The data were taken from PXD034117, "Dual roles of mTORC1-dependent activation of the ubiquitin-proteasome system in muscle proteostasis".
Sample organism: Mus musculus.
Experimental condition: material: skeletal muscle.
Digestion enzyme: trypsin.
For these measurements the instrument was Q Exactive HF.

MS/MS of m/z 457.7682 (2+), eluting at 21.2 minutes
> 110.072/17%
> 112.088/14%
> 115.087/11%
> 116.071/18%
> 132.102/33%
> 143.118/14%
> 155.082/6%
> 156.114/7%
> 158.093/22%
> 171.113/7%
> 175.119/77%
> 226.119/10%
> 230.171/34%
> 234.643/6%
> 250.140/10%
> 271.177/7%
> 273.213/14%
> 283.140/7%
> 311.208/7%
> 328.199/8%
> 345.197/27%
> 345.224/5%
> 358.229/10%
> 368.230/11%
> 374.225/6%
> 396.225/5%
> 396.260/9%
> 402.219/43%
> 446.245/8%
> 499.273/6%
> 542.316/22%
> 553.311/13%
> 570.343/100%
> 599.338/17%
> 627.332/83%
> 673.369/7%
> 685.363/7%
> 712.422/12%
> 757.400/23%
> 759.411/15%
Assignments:
175.119,y1 +R
345.224,y3 +GI
570.343,y6 +GPA
345.197,b1 +(tmt)-D
402.219,b2 +G
499.273,b3 +P
627.332,b5 +AG
158.093,y1-17
271.177,y2-17
328.199,y3-17
553.311,y6-17
374.225,a2
599.338,a5
143.118,GI-28 internal
155.082,GP internal
171.113,GI internal
226.119,GPA internal
283.140,GPAG internal
112.088,R-17 immonium
230.171,whole tag
Potential peptides:
1. (tmt)-DGPAGIR (0.50)
2. (tmt)-DGPAGLR (0.50)
I/L variants: identical fragment masses.
Neutral mass: 913.522 Da